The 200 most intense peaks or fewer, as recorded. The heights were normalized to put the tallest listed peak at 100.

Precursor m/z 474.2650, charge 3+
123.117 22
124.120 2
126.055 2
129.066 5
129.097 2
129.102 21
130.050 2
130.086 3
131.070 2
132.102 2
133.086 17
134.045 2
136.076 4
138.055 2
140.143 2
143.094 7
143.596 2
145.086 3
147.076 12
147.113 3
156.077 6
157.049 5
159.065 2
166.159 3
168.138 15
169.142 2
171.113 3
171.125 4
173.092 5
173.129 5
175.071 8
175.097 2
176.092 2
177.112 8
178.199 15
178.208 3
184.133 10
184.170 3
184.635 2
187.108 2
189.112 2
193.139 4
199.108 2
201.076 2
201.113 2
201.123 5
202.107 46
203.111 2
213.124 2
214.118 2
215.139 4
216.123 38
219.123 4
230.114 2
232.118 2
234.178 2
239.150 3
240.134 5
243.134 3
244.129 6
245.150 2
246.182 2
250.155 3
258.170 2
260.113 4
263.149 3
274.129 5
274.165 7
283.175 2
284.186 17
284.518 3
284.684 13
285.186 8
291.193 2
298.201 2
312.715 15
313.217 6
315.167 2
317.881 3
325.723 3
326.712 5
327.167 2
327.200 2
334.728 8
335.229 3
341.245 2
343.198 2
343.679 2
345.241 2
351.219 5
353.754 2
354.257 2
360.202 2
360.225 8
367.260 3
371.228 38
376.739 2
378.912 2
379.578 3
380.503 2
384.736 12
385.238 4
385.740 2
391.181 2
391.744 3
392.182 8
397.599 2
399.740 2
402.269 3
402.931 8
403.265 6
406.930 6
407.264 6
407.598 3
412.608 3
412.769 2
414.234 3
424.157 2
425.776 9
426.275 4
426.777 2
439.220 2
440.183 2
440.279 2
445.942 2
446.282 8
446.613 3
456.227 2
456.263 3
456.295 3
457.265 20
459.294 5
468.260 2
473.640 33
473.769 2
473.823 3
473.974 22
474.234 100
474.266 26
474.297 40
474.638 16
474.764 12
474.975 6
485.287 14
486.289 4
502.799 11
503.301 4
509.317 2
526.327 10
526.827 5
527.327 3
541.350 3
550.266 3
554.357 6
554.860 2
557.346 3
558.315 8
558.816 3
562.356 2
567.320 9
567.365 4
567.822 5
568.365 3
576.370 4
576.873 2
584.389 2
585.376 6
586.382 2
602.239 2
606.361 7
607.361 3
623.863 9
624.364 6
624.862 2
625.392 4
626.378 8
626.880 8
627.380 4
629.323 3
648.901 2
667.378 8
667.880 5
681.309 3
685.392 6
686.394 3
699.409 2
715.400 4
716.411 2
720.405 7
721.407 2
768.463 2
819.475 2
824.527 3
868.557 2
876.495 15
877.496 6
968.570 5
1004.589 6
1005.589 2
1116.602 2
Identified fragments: 147.11 = y1 +K | 246.18 = y2 +V | 360.23 = y3 +N | 459.29 = y4 +V | 606.36 = y5 +F | 720.41 = y6 +N | 819.48 = y7 +V | 876.50 = y8 +G | 1004.59 = y9 +K | 502.80 = y9(2+) | 567.32 = y10(2+) +E | 623.86 = y11(2+) +I | 667.38 = y12(2+) +S | 175.07 = b2 +SS | 129.10 = y1-H2O | 130.09 = y1-NH3 | 343.20 = y3-NH3 | 1116.60 = y10-NH3 | 558.32 = y10-H2O(2+) | 629.32 = b12-NH3(2+) | 147.08 = a2 | 468.26 = prec-H2O(3+) | 474.27 = prec(3+) | 503.30 = y9(2+) 13C | 558.82 = y10-H2O(2+) 13C | 567.82 = y10(2+) 13C | 607.36 = y5 13C | 624.36 = y11(2+) 13C | 624.86 = y11(2+) 13C2 | 667.88 = y12(2+) 13C | 721.41 = y6 13C | 877.50 = y8 13C | 1005.59 = y9 13C
Putative peptide: SSIEKGVNFVNVK [99%]
Mods: none
Elemental formula: C63H105N17O20
Monoisotopic mass: 1419.7722 Da
Error: +0.7 ppm
Matched intensity: 18%
Backbone bonds with an ion: 12 of 12
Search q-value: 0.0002
Order taken from the database: none

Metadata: Sample species: Physcomitrium patens. Data were acquired on peptides that had not been treated with a protease. Note that the data were acquired on Q Exactive HF with HCD fragmentation.